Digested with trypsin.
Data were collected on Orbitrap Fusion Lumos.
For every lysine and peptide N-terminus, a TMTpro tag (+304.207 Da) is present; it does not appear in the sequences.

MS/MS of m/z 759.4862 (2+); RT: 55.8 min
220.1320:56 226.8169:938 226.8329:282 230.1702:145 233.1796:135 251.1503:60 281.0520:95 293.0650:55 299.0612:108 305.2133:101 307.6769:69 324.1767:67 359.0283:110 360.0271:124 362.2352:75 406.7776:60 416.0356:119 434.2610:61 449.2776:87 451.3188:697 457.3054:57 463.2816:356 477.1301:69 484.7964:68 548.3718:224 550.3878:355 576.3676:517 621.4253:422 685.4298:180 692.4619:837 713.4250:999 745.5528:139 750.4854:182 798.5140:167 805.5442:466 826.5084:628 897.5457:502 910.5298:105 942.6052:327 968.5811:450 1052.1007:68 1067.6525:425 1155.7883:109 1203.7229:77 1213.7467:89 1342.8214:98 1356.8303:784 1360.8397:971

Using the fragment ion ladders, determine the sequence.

At charge 2+, a precursor m/z of 759.4862 gives a neutral mass of 1516.958 Da.

y ladder, starting at 19.018 for water plus a proton, read from the C-terminus:
y1 451.3188: +432.3010 = K(+304.21)
y2 550.3878: +99.0690 = V
y3 621.4253: +71.0375 = A
y4 692.4619: +71.0366 = A
y5 805.5442: +113.0823 = L/I
y6 942.6052: +137.0610 = H
From the last y ion to the whole peptide (MH+): 575.36 = residues left unassigned

b ladder, starting at 1.007 for a proton, read from the N-terminus:
b1 362.2352: +361.2279 = G with the terminal +304.21
b2 463.2816: +101.0464 = T
b3 576.3676: +113.0860 = L/I
b4 713.4250: +137.0574 = H
b5 826.5084: +113.0834 = L/I
b6 897.5457: +71.0373 = A
b7 968.5811: +71.0354 = A
b8 1067.6525: +99.0714 = V
What is left from the last b ion to MH+ less water: 432.30 = K(+304.21)

So the match is GTLHIAAVK, and its mass works out to 1516.959 Da. The mass differences alone cannot distinguish L from I.

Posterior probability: 99%
Fragment ions: [(451.3188, "y1+"), (550.3878, "y2+"), (621.4253, "y3+"), (692.4619, "y4+"), (805.5442, "y5+"), (942.6052, "y6+"), (362.2352, "b1+"), (463.2816, "b2+"), (576.3676, "b3+"), (713.4250, "b4+"), (826.5084, "b5+"), (897.5457, "b6+"), (449.2776, "b6++"), (968.5811, "b7+"), (484.7964, "b7++"), (1067.6525, "b8+"), (548.3718, "a3+"), (685.4298, "a4+"), (798.5140, "a5+"), (750.4854, "p-H2O++"), (251.1503, "LH internal"), (305.2133, "cleaved tag")]